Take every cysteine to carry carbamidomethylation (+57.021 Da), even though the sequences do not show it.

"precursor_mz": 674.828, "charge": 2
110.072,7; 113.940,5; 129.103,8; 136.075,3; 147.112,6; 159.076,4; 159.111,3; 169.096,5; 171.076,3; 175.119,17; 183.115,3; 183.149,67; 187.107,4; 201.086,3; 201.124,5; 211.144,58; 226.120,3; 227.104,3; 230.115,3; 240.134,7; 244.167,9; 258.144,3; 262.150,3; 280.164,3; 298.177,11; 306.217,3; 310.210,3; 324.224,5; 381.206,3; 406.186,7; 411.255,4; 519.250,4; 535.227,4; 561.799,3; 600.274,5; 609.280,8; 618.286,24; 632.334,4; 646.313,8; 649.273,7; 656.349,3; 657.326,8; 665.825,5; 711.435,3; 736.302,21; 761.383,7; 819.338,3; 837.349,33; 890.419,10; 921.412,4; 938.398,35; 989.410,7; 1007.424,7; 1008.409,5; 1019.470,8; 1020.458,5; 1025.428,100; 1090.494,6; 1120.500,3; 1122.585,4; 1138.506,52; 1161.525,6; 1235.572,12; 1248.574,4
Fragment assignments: y1 = 175.119, y3 = 406.186, y4 = 535.227, y5 = 649.273, y6 = 736.302, y7 = 837.349, y8 = 938.398, y9 = 1025.428, y10 = 1138.506, y11 = 1235.572, y11(2+) = 618.286, b2 = 211.144, b3 = 324.224, b4 = 411.255, y7-18 = 819.338, y9-18 = 1007.424, y9-17 = 1008.409, y10-18 = 1120.500, y11-18(2+) = 609.280, b3-18 = 306.217, a2 = 183.149, prec-18(2+) = 665.825, int(EA) = 201.086, int(LS) = 201.124, int(PLS-18) = 280.164, int(PLS) = 298.177
Shortlist:
- LPLSTTSNEACR | high
Modifications: only the fixed ones; Molecular formula: C54H93N17O21S; Calculated mass: 1347.6453 Da; Precursor neutral mass: 1347.641 Da; Order taken from the database: A10-C11
Probable second peptide in the scan: VSAAEEELQESR [z=2] - b2 = 187.107, b3 = 258.144, y2 = 262.150, y4 = 519.250, y5 = 632.334, y7 = 890.419, y9 = 1090.494, y11 = 1248.574

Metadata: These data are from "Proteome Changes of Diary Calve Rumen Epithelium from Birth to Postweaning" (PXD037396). Species of origin: Bos taurus. Recorded for this sample: strain: Holstein; material: rumen epithelium. Enzymatic digestion was performed using trypsin. Fragmentation was carried out by HCD, with Q Exactive HF as the instrument.